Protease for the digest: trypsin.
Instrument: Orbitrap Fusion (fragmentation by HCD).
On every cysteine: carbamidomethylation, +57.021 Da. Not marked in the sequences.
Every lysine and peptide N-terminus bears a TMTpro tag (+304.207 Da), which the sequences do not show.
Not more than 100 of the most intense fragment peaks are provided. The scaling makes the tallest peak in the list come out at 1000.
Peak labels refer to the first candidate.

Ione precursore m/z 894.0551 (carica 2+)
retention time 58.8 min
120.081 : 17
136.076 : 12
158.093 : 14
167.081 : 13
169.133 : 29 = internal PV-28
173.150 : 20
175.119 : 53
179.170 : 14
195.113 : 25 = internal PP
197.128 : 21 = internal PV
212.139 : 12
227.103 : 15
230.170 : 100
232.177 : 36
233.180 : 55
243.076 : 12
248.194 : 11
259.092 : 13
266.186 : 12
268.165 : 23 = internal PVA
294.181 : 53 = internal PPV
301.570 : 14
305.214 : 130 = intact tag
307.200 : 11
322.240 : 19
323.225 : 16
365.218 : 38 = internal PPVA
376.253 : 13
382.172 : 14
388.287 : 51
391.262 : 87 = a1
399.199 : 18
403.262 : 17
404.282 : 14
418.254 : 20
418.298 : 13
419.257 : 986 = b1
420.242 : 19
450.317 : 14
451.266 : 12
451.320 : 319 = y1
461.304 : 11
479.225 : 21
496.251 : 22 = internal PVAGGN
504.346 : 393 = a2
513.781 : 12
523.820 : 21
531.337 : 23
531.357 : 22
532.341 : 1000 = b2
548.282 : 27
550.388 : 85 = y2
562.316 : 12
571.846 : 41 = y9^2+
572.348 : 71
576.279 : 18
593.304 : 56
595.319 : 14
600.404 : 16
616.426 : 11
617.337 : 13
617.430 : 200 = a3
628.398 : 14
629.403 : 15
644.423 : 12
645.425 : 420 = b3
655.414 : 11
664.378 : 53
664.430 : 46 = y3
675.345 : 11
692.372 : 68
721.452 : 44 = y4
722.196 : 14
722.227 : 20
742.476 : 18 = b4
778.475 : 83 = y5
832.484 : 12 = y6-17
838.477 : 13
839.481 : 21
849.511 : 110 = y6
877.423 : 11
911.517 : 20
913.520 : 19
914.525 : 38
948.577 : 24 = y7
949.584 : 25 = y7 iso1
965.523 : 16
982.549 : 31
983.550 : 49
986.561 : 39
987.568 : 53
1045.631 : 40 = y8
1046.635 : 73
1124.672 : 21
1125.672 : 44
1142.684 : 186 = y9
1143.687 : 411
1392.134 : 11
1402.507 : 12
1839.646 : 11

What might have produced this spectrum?
1. NLIPPVAGGNVK 0.99

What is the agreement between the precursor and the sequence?
By calculation the m/z is 894.0554, which means an error of -0.3 ppm.

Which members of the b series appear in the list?
b1, b2, b3 and b4.

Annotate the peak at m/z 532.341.
The ion at m/z 532.341 is b2, corresponding to the first 2 residues (NL), charge 1+.

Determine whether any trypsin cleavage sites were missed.
No site was missed.